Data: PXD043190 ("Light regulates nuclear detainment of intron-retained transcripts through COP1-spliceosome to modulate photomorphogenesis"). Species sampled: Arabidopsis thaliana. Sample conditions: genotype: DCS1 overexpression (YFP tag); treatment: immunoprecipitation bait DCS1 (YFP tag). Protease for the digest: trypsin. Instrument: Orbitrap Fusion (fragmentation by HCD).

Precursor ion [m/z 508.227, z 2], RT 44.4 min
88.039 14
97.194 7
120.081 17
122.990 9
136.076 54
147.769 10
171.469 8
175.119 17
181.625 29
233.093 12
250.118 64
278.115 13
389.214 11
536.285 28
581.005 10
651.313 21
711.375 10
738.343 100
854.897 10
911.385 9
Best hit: NYSDFVDR
ID confidence: 0.99
Modifications: none
Calculated monoisotopic mass: 1014.4407 Da
Explained intensity: 74%
Bond coverage: 5 of 7
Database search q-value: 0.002
Precursor neutral mass: 1014.439 Da
Order taken from the database: N1-Y2, V6-D7
Explained peaks: {"88.04": "Imm-D", "120.08": "Imm-F", "136.08": "Imm-Y", "175.12": "y1", "250.12": "a2", "278.12": "b2", "389.21": "y3", "536.29": "y4", "651.31": "y5", "738.34": "y6"}